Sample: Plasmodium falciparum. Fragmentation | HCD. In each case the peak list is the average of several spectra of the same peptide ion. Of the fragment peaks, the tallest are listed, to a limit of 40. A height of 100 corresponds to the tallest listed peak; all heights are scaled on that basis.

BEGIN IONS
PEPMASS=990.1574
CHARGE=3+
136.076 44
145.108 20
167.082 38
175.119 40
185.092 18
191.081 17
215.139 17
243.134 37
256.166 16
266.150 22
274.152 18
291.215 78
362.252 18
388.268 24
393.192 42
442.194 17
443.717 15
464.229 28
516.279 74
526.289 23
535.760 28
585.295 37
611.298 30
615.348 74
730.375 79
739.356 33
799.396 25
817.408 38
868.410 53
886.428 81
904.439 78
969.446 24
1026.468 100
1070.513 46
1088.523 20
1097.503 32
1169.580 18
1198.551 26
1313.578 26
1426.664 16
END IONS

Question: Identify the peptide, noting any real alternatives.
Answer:
1. (itraq4)-EIEVDSSPSVLEILDTAGTEQFASMR (0.99)

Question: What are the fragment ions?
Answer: y1+ 175.119, y3+ 393.192, y4+ 464.229, y5+ 611.298, y6+ 739.356, y8+ 969.446, y9+ 1026.468, y10+ 1097.503, y11+ 1198.551, y12+ 1313.578, y13+ 1426.664, b1+ 274.152, b3+ 516.279, b4+ 615.348, b5+ 730.375, b6+ 817.408, b7+ 904.439, b9+ 1088.523, b6-H2O+ 799.396, b7-H2O+ 886.428, b9-H2O+ 1070.513, b10-H2O+ 1169.580, int SP-H2O 167.082, int SP 185.092, int IE-CO 215.139, int IE 243.134, int PSVLE 526.289, tag ion 145.108

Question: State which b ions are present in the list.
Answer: b1, b3, b4, b5, b6, b7 and b9.